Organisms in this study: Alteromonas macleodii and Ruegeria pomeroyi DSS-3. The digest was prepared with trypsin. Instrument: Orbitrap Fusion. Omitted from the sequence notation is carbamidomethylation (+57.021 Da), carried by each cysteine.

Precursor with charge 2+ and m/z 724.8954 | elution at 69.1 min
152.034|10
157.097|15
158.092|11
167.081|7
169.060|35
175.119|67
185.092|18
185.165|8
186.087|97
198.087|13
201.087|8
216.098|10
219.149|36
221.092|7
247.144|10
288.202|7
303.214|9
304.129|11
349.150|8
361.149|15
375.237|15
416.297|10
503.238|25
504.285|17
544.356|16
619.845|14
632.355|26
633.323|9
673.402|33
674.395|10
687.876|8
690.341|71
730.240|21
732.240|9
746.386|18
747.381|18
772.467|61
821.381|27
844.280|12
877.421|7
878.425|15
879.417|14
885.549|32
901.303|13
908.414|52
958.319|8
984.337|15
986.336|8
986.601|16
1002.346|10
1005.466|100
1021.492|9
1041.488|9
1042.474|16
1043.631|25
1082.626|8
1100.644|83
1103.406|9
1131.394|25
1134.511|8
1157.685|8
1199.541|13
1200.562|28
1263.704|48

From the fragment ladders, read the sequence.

The neutral mass of the precursor (m/z 724.8954, 2+) is 1447.776 Da.

y ladder as read from the C-terminus, with water plus a proton (19.018) as the base:
y1 175.119: +156.101 = R
y2 303.214: +128.095 = K
y3 416.297: +113.083 = L/I
y4 544.356: +128.059 = Q
y5 673.402: +129.046 = E
y6 772.467: +99.065 = V
y7 885.549: +113.082 = L/I
y8 986.601: +101.052 = T
y(n) 1100.644: +114.043 = perhaps N, or G + G
y(n) 1263.704: +163.060 = Y
From the final y ion to the full peptide (MH+): 185.08 = a gap, perhaps A + N, or G + Q

Take a proton (1.007) as the start and read the b series from the N-terminus:
b2 186.087: +185.080 = a gap, perhaps A + N, or G + Q
b3 349.150: +163.063 = Y

What the steps support is {185.080}Y{114.043}TLVEQLKR; they leave the rest open. L stands for leucine or isoleucine, which have the same mass.

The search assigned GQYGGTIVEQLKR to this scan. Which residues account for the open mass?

GQ accounts for the 185.080 gap (calc. 185.080).
GG accounts for the 114.043 gap (calc. 114.043).
Whole peptide: calculated 1447.778 Da, measured 1447.776.

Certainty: very high, 99%
Fragment ions: {"186.087": "b2+", "1100.644": "y10+", "175.119": "y1+", "772.467": "y6+", "1263.704": "y11+", "169.060": "b2-NH3+", "673.402": "y5+", "885.549": "y7+", "632.355": "y11++", "544.356": "y4+", "986.601": "y8+", "198.087": "internal GGT-H2O", "158.092": "a2+", "416.297": "y3+", "216.098": "internal GGT", "303.214": "y2+", "687.876": "y12-NH3++", "1082.626": "y10-H2O+", "349.150": "b3+", "221.092": "internal YG"}